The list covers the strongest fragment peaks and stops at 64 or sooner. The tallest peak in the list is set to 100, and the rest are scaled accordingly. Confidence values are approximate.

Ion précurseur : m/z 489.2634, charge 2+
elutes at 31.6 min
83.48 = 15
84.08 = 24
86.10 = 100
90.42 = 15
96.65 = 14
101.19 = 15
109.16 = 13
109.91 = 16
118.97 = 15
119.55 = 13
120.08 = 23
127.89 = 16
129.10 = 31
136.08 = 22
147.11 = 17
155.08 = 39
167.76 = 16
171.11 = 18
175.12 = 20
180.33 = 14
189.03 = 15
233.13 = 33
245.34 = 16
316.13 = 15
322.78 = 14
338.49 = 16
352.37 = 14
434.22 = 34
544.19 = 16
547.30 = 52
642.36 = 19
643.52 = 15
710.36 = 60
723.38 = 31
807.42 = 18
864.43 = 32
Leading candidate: IGPYLGW(+15.99)R (prob. 75%)
Measured neutral mass: 976.512 Da
Explained peaks:
175.12 y1
434.22 y3
547.30 y4
710.36 y5
807.42 y6
864.43 y7
171.11 b2
155.08 GP internal
86.10 Imm-L/I
136.08 Imm-Y

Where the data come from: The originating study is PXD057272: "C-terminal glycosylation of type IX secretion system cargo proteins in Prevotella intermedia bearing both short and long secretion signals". Sample source (organism): Prevotella intermedia ATCC 25611 = DSM 20706. Anaerobic culture 24 h; membrane, vesicle and culture fluid fractions; partial TFMS deglycosylation; SDS-PAGE into 12 gel segments, in-gel trypsin digestion; nanoLC-MS/MS on Orbitrap Fusion Lumos with FAIMS (-25/-45 V), HCD and targeted CID. Experimental condition: strain: ATCC 25611; medium: brain-heart infusion and tryptic soy broth with hemin, vitamin K and cysteine; time: 24 h growth. Digestion protease: trypsin. Spectra from Orbitrap Fusion Lumos.